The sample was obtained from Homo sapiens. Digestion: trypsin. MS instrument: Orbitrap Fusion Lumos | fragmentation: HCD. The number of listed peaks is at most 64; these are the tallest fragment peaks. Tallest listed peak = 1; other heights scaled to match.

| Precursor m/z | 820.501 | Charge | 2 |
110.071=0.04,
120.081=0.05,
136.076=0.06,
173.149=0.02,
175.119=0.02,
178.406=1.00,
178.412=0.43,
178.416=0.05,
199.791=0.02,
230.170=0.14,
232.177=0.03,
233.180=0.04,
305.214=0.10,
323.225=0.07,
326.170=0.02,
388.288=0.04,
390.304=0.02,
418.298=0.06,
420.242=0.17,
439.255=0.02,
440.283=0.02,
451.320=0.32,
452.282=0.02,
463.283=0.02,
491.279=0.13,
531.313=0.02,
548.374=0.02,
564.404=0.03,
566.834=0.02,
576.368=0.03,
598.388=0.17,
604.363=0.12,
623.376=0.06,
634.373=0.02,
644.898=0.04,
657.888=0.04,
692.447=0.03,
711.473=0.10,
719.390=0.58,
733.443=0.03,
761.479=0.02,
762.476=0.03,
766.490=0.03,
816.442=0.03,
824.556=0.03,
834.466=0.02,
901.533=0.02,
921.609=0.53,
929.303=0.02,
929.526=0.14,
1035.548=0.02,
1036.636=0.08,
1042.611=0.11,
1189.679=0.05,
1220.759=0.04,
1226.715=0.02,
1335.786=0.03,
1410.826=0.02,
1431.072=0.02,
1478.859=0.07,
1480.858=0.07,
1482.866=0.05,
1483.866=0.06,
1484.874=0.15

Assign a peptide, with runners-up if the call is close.
[TMTpro]-DAIDPLLFK[TMTpro]
Probability: 99%
Next best: none

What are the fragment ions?
y1 = 451.320, y2 = 598.388, y3 = 711.473, y4 = 824.556, y5 = 921.609, y6 = 1036.636, y8 = 1220.759, b1 = 420.242, b2 = 491.279, b3 = 604.363, b4 = 719.390, b5 = 816.442, b6 = 929.526, b7 = 1042.611, b8 = 1189.679, a2 = 463.283, a3 = 576.368, a6 = 901.533, IDP internal = 326.170, IDPL internal = 439.255, imm F = 120.081, cleaved tag = 305.214

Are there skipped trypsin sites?
The peptide contains none.